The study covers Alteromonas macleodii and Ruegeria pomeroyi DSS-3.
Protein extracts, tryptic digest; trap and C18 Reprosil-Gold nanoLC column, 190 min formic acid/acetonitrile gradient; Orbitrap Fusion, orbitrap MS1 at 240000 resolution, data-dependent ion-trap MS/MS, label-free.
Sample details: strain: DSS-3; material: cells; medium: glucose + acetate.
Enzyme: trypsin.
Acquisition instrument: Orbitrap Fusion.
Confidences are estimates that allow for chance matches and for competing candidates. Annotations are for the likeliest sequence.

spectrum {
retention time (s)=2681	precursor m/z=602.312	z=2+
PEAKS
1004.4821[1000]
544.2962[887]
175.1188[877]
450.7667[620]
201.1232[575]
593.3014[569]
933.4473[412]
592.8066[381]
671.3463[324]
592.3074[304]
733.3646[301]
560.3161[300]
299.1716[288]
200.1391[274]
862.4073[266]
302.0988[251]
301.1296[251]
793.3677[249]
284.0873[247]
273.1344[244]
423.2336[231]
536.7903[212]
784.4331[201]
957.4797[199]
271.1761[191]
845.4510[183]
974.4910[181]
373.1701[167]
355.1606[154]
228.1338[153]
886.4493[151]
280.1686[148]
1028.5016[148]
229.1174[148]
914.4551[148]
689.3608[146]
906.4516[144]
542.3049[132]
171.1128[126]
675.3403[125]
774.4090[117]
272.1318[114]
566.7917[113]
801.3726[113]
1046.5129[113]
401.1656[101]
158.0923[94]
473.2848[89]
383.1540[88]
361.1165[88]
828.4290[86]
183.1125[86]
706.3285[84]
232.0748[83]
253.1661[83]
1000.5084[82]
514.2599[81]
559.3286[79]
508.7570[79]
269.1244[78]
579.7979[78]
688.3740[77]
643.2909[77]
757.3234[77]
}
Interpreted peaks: 175.12 y1, 473.28 y4, 733.36 y6, 862.41 y7, 933.45 y8, 1004.48 y9, 566.79 y10(2+), 200.14 b2, 271.18 b3, 158.09 y1-17, 183.11 b2-17, 253.17 b3-18, 593.30 precursor-18(2+), 299.17 internal NAL
Rank 1: AKAAEMENALR
Match confidence: 99%
Competing matches: none
Mods: none; Elemental formula: C49H86N16O17S; Calculated monoisotopic mass: 1202.6078 Da; Source protein: type I site-specific deoxyribonuclease (hsdR, Q5LPW4); Organism: Ruegeria pomeroyi; Neutral mass: 1202.609 Da; Order not shown by the fragments: M6-E7, N8-L10
Probably co-isolated: AC[Carbamidomethyl]EAVDQGLSR/2 at m/z 603.28, with 232.07 b2, 361.12 b3, 560.32 y5, 675.34 y6, 774.41 y7, 845.45 y8, 974.49 y9